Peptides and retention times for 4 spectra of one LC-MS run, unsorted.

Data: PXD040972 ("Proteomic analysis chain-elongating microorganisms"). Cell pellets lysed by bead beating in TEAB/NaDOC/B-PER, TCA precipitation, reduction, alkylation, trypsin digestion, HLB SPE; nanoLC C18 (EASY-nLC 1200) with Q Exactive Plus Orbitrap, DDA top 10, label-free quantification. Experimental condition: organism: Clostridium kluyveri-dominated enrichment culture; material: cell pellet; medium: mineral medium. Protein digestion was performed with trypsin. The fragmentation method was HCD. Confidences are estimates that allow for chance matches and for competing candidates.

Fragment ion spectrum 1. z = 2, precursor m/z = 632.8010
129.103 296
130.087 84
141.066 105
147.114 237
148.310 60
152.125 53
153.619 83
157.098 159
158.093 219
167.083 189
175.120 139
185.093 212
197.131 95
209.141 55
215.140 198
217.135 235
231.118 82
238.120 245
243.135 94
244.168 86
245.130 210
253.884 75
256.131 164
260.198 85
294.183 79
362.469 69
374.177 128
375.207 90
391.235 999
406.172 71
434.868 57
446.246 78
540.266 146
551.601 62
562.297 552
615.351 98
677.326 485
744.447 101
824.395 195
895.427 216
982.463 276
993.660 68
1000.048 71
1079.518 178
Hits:
* NAPSAFN(+0.98)SQTAR - 0.99
Peak assignments:
| m/z | ion |
|---|---|
| 158.09 | a2 |
| 175.12 | y1 |
| 238.12 | internal-APS-H2O |
| 256.13 | internal-APS |
| 540.27 | y10++ |
| 562.30 | y5 |
| 677.33 | y6 |
| 824.40 | y7 |
| 895.43 | y8 |
| 982.46 | y9 |
| 1079.52 | y10 |
RT: 25.4 min

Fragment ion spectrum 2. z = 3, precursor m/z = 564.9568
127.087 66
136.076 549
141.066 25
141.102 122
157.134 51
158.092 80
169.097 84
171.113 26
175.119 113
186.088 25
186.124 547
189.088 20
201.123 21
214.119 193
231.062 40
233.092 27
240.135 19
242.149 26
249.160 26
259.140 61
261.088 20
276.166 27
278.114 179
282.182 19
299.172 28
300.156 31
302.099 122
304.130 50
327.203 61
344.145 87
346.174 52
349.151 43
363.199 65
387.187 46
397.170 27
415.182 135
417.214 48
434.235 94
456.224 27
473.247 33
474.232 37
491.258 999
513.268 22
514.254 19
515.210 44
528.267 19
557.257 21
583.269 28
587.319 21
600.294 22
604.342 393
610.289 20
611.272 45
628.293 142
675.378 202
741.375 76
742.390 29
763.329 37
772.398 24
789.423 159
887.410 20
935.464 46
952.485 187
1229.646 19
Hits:
* NVIN(+0.98)DAIYNALGASTR - 0.98
Peak assignments:
| m/z | ion |
|---|---|
| 136.08 | Imm-Y |
| 158.09 | y1-NH3 |
| 171.11 | internal-LG |
| 175.12 | y1 |
| 186.09 | internal-NA |
| 186.12 | a2 |
| 189.09 | internal-ST |
| 214.12 | b2 |
| 231.06 | internal-N(+0.98)D |
| 242.15 | internal-ALG |
| 259.14 | y2-NH3 |
| 276.17 | y2 |
| 278.11 | internal-YN |
| 299.17 | internal-NAL |
| 300.16 | internal-DAI |
| 302.10 | internal-N(+0.98)DA |
| 327.20 | b3 |
| 344.15 | internal-IN(+0.98)D |
| 346.17 | y3-NH3 |
| 349.15 | internal-YNA |
| 363.20 | y3 |
| 415.18 | internal-IN(+0.98)DA |
| 417.21 | y4-NH3 |
| 434.24 | y4 |
| 456.22 | y13+++ |
| 473.25 | y5-H2O |
| 474.23 | y5-NH3 |
| 491.26 | y5 |
| 557.26 | b5 |
| 587.32 | y6-NH3 |
| 604.34 | y6 |
| 610.29 | b6-H2O |
| 611.27 | b6-NH3 |
| 628.29 | b6 |
| 675.38 | y7 |
| 741.38 | b7 |
| 772.40 | y8-NH3 |
| 789.42 | y8 |
| 887.41 | b8-NH3 |
| 935.46 | y9-NH3 |
| 952.49 | y9 |
RT: 113.8 min

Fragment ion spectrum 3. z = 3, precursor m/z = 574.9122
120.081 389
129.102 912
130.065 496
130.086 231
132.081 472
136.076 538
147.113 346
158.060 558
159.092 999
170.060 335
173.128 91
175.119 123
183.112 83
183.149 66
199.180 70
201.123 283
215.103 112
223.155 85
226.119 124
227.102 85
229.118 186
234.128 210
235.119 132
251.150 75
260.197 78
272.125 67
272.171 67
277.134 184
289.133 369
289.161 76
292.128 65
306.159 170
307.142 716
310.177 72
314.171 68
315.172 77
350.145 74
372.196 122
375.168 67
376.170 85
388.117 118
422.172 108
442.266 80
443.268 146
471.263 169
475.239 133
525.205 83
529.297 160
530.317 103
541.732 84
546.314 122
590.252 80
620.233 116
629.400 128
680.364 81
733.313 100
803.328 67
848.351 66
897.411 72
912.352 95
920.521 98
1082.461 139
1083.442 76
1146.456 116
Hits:
* WFDKPHN(+0.98)LM(+15.99)DDC(+57.02)K - 0.95
Peak assignments:
| m/z | ion |
|---|---|
| 120.08 | Imm-F |
| 129.10 | y1-H2O |
| 130.09 | y1-NH3 |
| 147.11 | y1 |
| 159.09 | Imm-W |
| 289.13 | y2-H2O |
| 306.16 | a2 |
| 307.14 | y2 |
| 350.15 | internal-PHN(+0.98) |
| 422.17 | y3 |
| 525.21 | y8++ |
| 620.23 | y5-CH4SO |
| 733.31 | y6-CH4SO |
| 848.35 | y7-CH4SO |
| 912.35 | y7 |
| 1082.46 | y9-CH4SO |
| 1146.46 | y9 |
RT: 46.3 min

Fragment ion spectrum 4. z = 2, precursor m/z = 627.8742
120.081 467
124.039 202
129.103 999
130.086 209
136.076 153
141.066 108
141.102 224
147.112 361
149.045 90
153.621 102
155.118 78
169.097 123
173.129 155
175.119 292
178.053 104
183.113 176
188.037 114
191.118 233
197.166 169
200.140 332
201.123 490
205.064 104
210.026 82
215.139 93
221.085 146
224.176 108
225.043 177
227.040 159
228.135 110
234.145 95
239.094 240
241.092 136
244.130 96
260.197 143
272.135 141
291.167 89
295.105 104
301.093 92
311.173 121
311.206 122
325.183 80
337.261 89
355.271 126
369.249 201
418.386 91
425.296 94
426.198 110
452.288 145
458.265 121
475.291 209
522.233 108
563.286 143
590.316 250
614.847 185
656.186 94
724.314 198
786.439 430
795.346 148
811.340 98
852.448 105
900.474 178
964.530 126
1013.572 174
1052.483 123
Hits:
* KLINPVN(+0.98)QSIK - 0.98
Peak assignments:
| m/z | ion |
|---|---|
| 129.10 | y1-H2O |
| 130.09 | y1-NH3 |
| 147.11 | y1 |
| 224.18 | b2-H2O |
| 260.20 | y2 |
| 311.17 | internal-NPV |
| 337.26 | b3-H2O |
| 355.27 | b3 |
| 426.20 | internal-NPVN(+0.98) |
| 452.29 | b4-NH3 |
| 458.27 | y4-NH3 |
| 475.29 | y4 |
| 590.32 | y5 |
| 786.44 | y7 |
| 900.47 | y8 |
| 1013.57 | y9 |
RT: 37.4 min